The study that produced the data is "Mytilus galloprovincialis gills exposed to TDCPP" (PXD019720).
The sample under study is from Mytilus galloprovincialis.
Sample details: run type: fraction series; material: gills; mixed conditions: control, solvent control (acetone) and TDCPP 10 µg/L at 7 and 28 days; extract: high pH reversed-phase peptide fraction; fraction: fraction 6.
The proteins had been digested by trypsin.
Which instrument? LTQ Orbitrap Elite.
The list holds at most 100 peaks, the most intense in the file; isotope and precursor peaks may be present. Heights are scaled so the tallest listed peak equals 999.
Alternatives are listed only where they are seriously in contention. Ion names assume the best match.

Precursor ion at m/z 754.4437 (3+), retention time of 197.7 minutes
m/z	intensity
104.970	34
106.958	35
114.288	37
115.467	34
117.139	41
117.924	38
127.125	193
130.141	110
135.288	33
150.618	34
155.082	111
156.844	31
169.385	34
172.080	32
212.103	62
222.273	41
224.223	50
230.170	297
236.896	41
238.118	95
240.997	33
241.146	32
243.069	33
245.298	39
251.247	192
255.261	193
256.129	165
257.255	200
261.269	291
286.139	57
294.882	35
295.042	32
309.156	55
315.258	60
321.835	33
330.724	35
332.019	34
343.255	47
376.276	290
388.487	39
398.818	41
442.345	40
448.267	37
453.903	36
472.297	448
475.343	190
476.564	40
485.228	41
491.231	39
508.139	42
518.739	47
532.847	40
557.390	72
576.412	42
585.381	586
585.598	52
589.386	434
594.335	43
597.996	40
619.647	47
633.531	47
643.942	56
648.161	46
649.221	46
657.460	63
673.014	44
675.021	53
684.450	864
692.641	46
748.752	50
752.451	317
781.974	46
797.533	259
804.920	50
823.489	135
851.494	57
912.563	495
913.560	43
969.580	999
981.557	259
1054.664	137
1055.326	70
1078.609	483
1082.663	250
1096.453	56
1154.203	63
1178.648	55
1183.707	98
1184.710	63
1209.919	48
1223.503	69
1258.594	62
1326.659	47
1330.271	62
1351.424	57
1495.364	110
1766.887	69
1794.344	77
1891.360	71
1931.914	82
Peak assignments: 376.28 = y(1) +K[TMT6plex] | 475.34 = y(2) +V | 589.39 = y(3) +N | 752.45 = y(4) +Y | 823.49 = y(5) +A | 981.56 = y(7) +GT | 1078.61 = y(8) +P | 343.26 = b(1) +[TMT6plex]-I | 472.30 = b(2) +E | 585.38 = b(3) +I | 684.45 = b(4) +V | 797.53 = b(5) +L | 912.56 = b(6) +D | 969.58 = b(7) +G | 1082.66 = b(8) +L | 1183.71 = b(9) +T | 315.26 = a(1) | 557.39 = a(3) | 1054.66 = a(8) | 155.08 = int. PG | 238.12 = int. TPG-H2O | 256.13 = int. TPG | 286.14 = int. LDG | 230.17 = whole tag | 127.13 = reporter ion | 130.14 = reporter ion | 913.56 = b(6) iso1 | 1184.71 = b(9) iso1
Proposed peptide: [TMT6plex]-IEIVLDGLTPGTAYNVK[TMT6plex] (high, 99%)
Modifications: a TMT 6/10/11-plex tag on the N-terminus and a TMT 6/10/11-plex tag on K17; Elemental formula: C98[13C]8H175N21[15N]2O30; Monoisotopic mass: 2260.3084 Da; Error: +0.4 ppm; Bonds covered: 15 of 16; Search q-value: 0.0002; Protein match: Neural cell adhesion molecule (MGAL_10B029499, A0A8B6EE91); Precursor neutral mass: 2260.309 Da; Stretches of unproven order: G11-T12